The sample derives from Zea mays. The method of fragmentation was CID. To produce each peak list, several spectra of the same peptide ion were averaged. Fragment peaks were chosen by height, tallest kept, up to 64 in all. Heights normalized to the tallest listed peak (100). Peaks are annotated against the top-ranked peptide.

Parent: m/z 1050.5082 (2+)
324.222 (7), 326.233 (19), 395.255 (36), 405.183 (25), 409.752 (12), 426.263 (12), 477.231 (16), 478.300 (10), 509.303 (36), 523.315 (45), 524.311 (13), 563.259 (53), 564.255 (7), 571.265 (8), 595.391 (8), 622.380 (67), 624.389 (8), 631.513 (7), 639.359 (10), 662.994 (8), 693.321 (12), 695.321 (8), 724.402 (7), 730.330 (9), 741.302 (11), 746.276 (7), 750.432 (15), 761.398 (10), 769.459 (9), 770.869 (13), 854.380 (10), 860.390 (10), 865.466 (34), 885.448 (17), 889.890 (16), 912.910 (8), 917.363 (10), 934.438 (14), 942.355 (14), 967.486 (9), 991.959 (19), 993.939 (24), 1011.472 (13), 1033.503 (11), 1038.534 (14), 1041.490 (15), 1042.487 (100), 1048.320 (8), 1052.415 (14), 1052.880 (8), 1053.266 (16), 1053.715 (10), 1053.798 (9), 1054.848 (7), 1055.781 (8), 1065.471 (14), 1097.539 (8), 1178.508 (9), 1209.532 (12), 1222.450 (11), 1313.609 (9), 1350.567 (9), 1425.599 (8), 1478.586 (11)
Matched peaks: y3 (405.183), y5 (563.259), y9 (934.438), y11 (1178.508), y13 (1350.567), y14 (1478.586), y19(2+) (993.939), b3 (324.222), b4 (395.255), b5 (523.315), b6 (622.380), b7 (750.432), b8 (865.466), y8-NH3 (860.390), p-H2O(2+) (1041.490), internal PLAQV (509.303), b5 iso1 (524.311), y5 iso1 (564.255)
Rank 1: LPLAQVQDGDEGSNLSAEEK, very high
Formula: C87H142N24O36; Calculated mass: 2099.0019 Da; Bonds covered: 11 of 19